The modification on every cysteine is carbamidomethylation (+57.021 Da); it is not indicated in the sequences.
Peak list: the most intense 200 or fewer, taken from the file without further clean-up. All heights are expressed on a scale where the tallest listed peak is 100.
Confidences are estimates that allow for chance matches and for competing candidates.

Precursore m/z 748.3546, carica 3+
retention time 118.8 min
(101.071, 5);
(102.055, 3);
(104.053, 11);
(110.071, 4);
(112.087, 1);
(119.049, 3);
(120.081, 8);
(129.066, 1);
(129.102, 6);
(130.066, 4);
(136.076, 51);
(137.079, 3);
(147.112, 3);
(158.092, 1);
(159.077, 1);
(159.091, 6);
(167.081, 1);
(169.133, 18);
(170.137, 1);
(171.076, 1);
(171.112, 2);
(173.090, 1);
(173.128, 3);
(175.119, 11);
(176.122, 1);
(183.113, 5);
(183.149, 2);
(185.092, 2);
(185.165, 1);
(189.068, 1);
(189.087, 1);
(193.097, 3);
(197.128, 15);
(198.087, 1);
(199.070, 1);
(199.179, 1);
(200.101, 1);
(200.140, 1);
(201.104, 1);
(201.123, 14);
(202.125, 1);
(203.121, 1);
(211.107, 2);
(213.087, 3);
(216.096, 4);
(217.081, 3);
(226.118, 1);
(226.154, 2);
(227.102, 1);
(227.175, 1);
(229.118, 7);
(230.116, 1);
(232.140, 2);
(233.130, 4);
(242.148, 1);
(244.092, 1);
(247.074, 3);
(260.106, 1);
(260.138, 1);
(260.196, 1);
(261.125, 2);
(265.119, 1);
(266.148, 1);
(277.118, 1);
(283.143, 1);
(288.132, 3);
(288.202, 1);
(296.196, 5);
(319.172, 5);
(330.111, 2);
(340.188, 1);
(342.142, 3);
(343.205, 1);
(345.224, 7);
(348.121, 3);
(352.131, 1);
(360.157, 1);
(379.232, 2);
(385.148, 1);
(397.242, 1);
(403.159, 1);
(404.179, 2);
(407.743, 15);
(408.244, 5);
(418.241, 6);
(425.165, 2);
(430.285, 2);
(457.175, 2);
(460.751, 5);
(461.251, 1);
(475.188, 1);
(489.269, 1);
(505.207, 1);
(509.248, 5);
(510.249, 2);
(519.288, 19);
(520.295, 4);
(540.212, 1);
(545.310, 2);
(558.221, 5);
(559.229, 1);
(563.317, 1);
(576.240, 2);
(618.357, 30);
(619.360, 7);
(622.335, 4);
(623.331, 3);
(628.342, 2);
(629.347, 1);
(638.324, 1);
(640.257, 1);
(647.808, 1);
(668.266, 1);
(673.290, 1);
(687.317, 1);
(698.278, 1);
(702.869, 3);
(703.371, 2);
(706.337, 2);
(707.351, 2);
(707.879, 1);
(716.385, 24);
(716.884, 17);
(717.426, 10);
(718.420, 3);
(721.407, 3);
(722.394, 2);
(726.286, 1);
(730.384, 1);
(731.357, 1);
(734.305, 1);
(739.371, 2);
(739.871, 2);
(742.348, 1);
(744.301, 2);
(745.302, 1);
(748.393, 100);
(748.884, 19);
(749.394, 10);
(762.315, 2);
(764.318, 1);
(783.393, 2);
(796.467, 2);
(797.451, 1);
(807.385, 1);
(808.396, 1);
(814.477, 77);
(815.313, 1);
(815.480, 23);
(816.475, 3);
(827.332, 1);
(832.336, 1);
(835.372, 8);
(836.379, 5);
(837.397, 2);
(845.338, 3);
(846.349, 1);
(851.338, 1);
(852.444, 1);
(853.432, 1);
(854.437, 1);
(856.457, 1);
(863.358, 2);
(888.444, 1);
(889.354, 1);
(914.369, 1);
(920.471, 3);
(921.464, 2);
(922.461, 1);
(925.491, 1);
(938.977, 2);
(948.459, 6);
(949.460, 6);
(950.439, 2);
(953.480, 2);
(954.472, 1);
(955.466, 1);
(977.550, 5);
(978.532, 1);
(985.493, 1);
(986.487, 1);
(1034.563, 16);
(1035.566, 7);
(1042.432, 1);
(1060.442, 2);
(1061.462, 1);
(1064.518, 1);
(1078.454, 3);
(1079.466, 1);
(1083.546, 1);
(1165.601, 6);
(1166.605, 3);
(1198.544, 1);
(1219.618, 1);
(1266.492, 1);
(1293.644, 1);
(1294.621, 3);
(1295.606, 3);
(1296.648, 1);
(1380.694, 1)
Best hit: EVMDTWTSQMGYPVVTVSGR [0.99]
Calculated monoisotopic mass: 2242.0398 Da | Matched intensity: 53% | Bond coverage: 16 of 19 | Taxon: Mus musculus | Stretches of unproven order: E1-V2, T5-W6, S8-Q9
Peak identities: y8 = 814.48; imm(Y) = 136.08; y6 = 618.36; y8 iso1 = 815.48; y5 = 519.29; internal PV-CO = 169.13; y10 = 1034.56; y8++ = 407.74; internal PV = 197.13; a2 = 201.12; imm(M) = 104.05; y1 = 175.12; y7 = 717.43; y10 iso1 = 1035.57; y6 iso1 = 619.36; b2 = 229.12; imm(W) = 159.09; y11 = 1165.60; y4 = 418.24; imm(Q) = 101.07; y3 = 319.17; b5-H2O = 558.22; internal PVV = 296.20; y9 = 977.55; y8++ iso1 = 408.24; internal SQ = 216.10; y5 iso1 = 520.30; internal YP-CO = 233.13; y11 iso1 = 1166.61; internal TW = 288.13; imm(Y) iso1 = 137.08; internal DT = 217.08; internal MD = 247.07; a1 = 102.06; b9 = 1078.45; internal MDT = 348.12; b2-H2O = 211.11; b7 = 863.36; internal YP = 261.13; b6-H2O = 744.30; y8-H2O = 796.47; b6 = 762.32; y2 = 232.14; b9-H2O = 1060.44; internal MDT-H2O = 330.11; b4-H2O = 457.18; y8-NH3 = 797.45; internal TS = 189.09; y1-NH3 = 158.09; b5-H2O iso1 = 559.23; y13 = 1380.69; y12-H2O++ = 638.32; b6-H2O iso1 = 745.30; internal DT-H2O = 199.07; internal MG = 189.07; a2 iso1 = 202.13; internal PVVT = 397.24; b4 = 475.19; b9 iso1 = 1079.47; internal QM = 260.11; internal TS-H2O = 171.08; internal DTW = 403.16; internal SQ-H2O = 198.09; precursor-H2O+++ = 742.35; internal TW-CO = 260.14; internal DTW-H2O = 385.15; imm(R-NH3) = 112.09; internal MGY = 352.13; internal PV-CO iso1 = 170.14; b3 = 360.16; y1 iso1 = 176.12

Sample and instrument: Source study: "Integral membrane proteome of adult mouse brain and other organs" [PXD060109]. The sample originates from Mus musculus. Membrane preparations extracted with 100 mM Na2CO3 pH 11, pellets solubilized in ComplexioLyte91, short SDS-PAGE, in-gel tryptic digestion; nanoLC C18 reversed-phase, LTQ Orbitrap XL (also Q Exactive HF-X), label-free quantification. Experimental condition: genotype: wild type; material: intestine; extract: integral membrane fraction (carbonate-extracted); time: adult. Proteins were cut into peptides with trypsin.